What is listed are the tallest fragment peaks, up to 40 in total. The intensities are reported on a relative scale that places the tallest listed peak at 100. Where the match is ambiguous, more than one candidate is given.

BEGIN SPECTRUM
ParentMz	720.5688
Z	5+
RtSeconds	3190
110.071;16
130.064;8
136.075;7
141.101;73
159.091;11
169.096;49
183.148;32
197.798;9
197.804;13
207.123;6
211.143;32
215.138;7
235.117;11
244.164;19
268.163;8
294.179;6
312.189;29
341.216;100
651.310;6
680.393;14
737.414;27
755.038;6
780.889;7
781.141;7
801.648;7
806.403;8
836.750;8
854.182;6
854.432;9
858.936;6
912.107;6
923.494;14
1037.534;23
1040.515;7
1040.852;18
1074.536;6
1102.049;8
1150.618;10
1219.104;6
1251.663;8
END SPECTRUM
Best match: PAPLTPAYHTLPHPSHHGTPHTTINWGPLEPPK
Estimated confidence: 0.90
PTMs: none
Elemental formula: C167H244N46O44
Precursor error: -5.4 ppm
Intensity explained: 83%
Protein match: Rho guanine nucleotide exchange factor 7 (ARHGEF7, Q14155)
Residues: 613-645
Neutral mass: 3597.808 Da
Order taken from the database: P1-A2, P3-T5, P6-L11, P12-H13, P14-T22, P28-E30, P32-K33
Peak annotations: 110.071: immonium H, 136.075: immonium Y, 141.101: a2, 159.091: immonium W, 169.096: b2, 183.148: int PL-CO, 207.123: int PH-CO, 211.143: int PL, 215.138: int LT, 235.117: int PH, 244.164: y2, 268.163: int GPL, 294.179: int PLT-H2O, 312.189: int PLT, 341.216: y3, 680.393: y6, 737.414: y7, 923.494: y8, 1037.534: y9, 1040.515: y28+++, 1040.852: y28+++ isotope, 1102.049: y20++, 1150.618: y10, 1219.104: y22++, 1251.663: y11

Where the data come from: Sample origin: Homo sapiens. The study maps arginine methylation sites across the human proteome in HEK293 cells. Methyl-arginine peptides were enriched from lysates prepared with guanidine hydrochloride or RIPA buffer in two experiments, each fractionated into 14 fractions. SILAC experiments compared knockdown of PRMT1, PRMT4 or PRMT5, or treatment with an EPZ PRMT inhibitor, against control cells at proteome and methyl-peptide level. The sample: strain: HEK293; material: cells; method: SILAC labelling; fraction: 06. Protease: trypsin. Fragmentation by HCD.